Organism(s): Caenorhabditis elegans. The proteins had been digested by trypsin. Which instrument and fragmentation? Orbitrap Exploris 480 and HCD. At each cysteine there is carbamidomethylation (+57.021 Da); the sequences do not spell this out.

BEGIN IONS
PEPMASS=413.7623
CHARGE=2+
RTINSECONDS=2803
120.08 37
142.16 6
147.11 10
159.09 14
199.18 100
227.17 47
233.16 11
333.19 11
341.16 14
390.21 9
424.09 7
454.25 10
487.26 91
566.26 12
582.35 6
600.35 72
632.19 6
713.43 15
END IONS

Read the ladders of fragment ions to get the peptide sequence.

Charge 2+ and m/z 413.7623 put the neutral mass of the precursor at 825.510 Da.

y ladder, read from the C-terminal end, beginning with water plus a proton (19.018):
y1 147.11: +128.09 = K
y2 333.19: +186.08 = W
y3 390.21: +57.02 = G
y4 487.26: +97.05 = P
y5 600.35: +113.09 = L/I
y6 713.43: +113.08 = L/I
Spacing between the final y ion and MH+: 113.09 = L/I

The match is the peptide LILPGWK. Its calculated mass is 825.511 Da. The mass differences alone cannot distinguish L from I.

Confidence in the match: 0.99
Fragment assignments:
- 147.11: y1
- 333.19: y2
- 390.21: y3
- 487.26: y4
- 600.35: y5
- 713.43: y6
- 227.17: b2
- 199.18: a2
- 341.16: internal-PGW
- 454.25: internal-LPGW
- 159.09: W immonium